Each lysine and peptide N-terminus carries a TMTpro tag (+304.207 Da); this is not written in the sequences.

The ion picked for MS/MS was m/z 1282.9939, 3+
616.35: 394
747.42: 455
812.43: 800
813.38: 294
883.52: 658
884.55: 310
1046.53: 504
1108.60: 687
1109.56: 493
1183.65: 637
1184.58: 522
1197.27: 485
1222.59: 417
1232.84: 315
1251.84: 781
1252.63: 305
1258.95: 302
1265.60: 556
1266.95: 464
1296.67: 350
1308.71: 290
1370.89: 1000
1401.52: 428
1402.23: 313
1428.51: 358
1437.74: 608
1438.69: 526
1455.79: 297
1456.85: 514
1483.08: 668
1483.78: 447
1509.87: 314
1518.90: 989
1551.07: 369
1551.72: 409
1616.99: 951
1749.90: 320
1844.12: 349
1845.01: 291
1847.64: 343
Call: QQADFVDLSFPTISSTGPNGAIIHYAPVPETNR
P(correct): 90%
Not ruled out: none close
Mods: only the fixed ones
Elemental formula: C166[13C]7H265N43[15N]2O54
Calculated monoisotopic mass: 3845.9549 Da
Protein match: Xaa-Pro aminopeptidase 1 (XPNPEP1, Q9NQW7)
Organism: Homo sapiens
Observed mass: 3845.960 Da
Order taken from the database: Q1-D4, F5-D7, L8-S9, P11-I22, P27-V28, P29-R33
Annotation: 616.35 y5, 747.42 b4, 812.43 y7, 813.38 y7+i, 883.52 y8, 884.55 y8+i, 1046.53 y9, 1108.60 b7, 1109.56 b7+i, 1183.65 y10, 1184.58 y10+i, 1296.67 y11, 1308.71 b9, 1401.52 b24^2, 1437.74 b10-18, 1438.69 b10-18+i, 1455.79 b10, 1483.08 b25^2, 1551.07 y29^2, 1749.90 b13-17

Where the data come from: The sample originates from Homo sapiens. Recorded for this sample: strain: HEK293T; material: cultured cells; extract: AHA-labelled newly synthesized proteins, streptavidin enrichment. The enzyme used for digestion was trypsin. Acquisition: CID on Orbitrap Fusion Lumos. The fragment scans are low resolution (about ±0.5 m/z).